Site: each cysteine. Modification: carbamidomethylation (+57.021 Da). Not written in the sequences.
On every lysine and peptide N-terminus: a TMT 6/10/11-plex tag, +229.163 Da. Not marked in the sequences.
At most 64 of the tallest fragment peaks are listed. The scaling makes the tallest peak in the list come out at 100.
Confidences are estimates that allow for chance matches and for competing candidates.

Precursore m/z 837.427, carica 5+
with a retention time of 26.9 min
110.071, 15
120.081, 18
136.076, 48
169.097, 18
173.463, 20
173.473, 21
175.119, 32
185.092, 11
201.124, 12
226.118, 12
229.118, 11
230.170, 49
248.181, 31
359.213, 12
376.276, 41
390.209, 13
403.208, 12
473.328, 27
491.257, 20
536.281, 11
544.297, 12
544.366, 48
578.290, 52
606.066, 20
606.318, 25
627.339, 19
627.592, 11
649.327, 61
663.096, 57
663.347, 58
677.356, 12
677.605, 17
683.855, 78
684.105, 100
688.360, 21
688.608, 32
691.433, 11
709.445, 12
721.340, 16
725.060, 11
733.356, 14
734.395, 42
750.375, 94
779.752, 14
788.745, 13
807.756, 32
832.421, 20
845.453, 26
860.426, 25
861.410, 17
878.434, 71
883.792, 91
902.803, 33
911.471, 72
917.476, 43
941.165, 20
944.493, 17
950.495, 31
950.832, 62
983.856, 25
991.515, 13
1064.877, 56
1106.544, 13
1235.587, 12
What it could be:
1. EHQQYRPPQKPESHYGIDTVVEDLQTASTSQR - 99%
Mods: only the fixed ones | Calculated monoisotopic mass: 4182.1136 Da | Cleavages seen: 19 of 31 | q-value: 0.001 | Source protein: phosphoserine phosphatase (CTHT_0012220, G0S137) | Protein positions: 28-59 | Measured neutral mass: 4182.099 Da
Peaks accounted for:
175.119	y(1)
390.209	y(3)
491.257	y(4)
578.290	y(5)
649.327	y(6)
750.375	y(7)
878.434	y(8)
991.515	y(9)
1106.544	y(10)
1235.587	y(11)
359.213	b(1)
536.281	b(6) 2+
734.395	b(14) 3+
788.745	b(15) 3+
807.756	b(16) 3+
845.453	b(17) 3+
883.792	b(18) 3+
917.476	b(19) 3+
950.495	b(20) 3+
1064.877	b(23) 3+
860.426	y(8)-H2O
861.410	y(8)-NH3
606.318	b(3)-H2O
688.360	b(9)-H2O 2+
201.124	internal-TV
226.118	internal-PQ
229.118	internal-ID
110.071	H immonium
136.076	Y immonium
230.170	intact tag
950.832	b(20) 3+ iso1

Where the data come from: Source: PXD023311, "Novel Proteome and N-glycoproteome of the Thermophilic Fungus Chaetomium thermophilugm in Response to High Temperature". Taxon: Thermochaetoides thermophila. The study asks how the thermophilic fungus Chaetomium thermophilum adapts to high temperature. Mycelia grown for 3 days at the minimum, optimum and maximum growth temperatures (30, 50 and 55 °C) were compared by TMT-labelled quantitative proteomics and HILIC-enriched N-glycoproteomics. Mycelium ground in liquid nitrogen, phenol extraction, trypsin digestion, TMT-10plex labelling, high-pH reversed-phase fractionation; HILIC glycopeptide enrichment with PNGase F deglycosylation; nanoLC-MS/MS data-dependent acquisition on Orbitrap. Recorded for this sample: strain: CGMCC 3.17990; material: mycelium; medium: CCM medium; time: 3 days growth; temperature: 30, 50 and 55 °C mixed in one TMT set; fraction: 1. Peptides were generated by digestion with trypsin. Peptides were fragmented with HCD and the spectra were recorded on Q Exactive Plus.